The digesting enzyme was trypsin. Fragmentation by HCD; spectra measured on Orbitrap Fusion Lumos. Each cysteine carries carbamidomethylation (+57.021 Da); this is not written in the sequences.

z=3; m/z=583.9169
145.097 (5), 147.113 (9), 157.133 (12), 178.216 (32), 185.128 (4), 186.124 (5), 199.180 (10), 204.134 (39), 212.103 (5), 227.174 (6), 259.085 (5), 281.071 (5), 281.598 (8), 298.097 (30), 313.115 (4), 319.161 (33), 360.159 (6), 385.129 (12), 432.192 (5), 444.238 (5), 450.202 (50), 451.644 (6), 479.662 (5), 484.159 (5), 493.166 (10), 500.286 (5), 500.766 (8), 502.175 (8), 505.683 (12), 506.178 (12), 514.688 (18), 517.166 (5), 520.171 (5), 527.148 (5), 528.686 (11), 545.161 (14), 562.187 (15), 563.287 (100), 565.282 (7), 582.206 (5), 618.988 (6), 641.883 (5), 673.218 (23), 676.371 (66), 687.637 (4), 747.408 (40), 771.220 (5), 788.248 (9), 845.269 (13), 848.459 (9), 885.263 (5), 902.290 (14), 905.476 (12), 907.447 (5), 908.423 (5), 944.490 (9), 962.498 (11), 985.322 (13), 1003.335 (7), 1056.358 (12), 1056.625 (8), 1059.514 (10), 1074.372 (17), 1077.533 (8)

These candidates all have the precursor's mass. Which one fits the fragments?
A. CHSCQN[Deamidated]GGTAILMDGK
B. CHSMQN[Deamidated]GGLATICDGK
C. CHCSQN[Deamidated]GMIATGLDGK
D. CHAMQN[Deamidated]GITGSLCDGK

A, which is CHSCQN[Deamidated]GGTAILMDGK. Matched b and y ions per candidate: 22 for A, 5 for B, 11 for C and 4 for D.

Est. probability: 0.99
Marked peaks: y1 147.113 | internal AI-CO 157.133 | internal AI 185.128 | y2-H2O 186.124 | internal IL-CO 199.180 | y2 204.134 | internal IL 227.174 | b2 298.097 | y3 319.161 | internal LMD 360.159 | b3 385.129 | y4-H2O 432.192 | y9-H2O++ 444.238 | y4 450.202 | b8++ 451.644 | b9-H2O++ 493.166 | b9++ 502.175 | a4 517.166 | b4-H2O 527.148 | b10-H2O++ 528.686 | b4 545.161 | y5 563.287 | b5 673.218 | y6 676.371 | y7 747.408 | b6-NH3 771.220 | b6 788.248 | b7 845.269 | y8 848.459 | b8-NH3 885.263 | b8 902.290 | y9 905.476 | y10-H2O 944.490 | y10 962.498 | b9-H2O 985.322 | b9 1003.335 | b10-H2O 1056.358 | y11-H2O 1059.514 | b10 1074.372 | y11 1077.533